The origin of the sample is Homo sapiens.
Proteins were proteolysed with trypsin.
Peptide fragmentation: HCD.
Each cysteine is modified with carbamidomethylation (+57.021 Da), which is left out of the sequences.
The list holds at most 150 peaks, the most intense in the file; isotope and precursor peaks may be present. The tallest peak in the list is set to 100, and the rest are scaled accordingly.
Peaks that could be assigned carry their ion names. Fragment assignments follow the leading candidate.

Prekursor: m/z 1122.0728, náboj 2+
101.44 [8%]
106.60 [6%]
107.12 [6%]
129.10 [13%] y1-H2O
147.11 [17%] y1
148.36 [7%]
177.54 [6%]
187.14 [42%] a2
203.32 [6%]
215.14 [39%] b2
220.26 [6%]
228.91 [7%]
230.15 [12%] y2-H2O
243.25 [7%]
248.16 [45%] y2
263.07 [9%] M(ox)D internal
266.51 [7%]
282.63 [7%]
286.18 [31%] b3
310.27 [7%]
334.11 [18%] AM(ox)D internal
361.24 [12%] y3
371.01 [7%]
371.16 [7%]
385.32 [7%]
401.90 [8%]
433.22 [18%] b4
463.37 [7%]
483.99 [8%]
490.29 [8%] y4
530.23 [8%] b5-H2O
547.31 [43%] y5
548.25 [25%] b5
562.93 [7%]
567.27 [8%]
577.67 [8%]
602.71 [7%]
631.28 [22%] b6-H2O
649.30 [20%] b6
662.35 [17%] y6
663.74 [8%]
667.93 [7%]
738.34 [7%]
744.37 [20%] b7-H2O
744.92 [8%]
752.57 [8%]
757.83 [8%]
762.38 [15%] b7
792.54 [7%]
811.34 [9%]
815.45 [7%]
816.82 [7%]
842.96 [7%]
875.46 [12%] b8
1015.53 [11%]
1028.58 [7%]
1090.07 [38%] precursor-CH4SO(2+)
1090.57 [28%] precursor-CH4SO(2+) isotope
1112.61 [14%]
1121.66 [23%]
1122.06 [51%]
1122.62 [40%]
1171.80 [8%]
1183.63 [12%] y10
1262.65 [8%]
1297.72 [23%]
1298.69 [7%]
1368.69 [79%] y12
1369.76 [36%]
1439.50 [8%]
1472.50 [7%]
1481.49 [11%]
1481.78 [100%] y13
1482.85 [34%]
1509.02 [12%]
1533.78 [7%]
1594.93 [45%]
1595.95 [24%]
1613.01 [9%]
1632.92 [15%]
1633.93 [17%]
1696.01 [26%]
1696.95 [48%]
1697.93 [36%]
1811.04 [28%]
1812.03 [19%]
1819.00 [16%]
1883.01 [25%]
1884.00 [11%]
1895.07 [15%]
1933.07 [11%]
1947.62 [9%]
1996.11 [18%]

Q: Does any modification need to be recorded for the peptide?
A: Yes. Present: oxidation on M4.

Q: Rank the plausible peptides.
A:
* TLAM(ox)DTILANARFFDGELTK, probability 99%

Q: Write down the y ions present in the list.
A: y1, y2, y3, y4, y5, y6, y10, y12 and y13.

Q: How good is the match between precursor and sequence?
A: Referenced to the computed m/z of 1122.0725, the error is +0.3 ppm.

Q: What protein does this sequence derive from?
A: Glucosamine-6-phosphate deaminase 1 (GNPDA1, P46926), residues 161 to 180.

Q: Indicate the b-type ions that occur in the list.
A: b2, b3, b4, b5, b6, b7 and b8.